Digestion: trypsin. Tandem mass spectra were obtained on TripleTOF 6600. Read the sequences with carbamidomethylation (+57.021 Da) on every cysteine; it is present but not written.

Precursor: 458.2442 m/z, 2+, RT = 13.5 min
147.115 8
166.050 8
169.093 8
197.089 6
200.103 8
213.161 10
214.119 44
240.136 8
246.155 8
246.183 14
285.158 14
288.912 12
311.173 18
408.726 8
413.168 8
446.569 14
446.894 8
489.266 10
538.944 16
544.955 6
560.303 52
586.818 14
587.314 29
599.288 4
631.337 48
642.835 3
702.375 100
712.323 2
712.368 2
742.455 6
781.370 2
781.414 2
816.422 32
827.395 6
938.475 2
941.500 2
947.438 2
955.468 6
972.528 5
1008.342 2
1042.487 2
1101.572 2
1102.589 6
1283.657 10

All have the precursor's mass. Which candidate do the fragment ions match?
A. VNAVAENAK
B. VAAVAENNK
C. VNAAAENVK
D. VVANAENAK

Pick C, VNAAAENVK. Matched b and y ions: 6 for A, 2 for B, 9 for C and 2 for D.

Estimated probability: 90%
Peak identities:
| m/z | ion |
|---|---|
| 147.115 | y1 |
| 197.089 | b2-NH3 |
| 214.119 | b2 |
| 246.183 | y2 |
| 285.158 | b3 |
| 489.266 | y4 |
| 560.303 | y5 |
| 631.337 | y6 |
| 702.375 | y7 |
| 816.422 | y8 |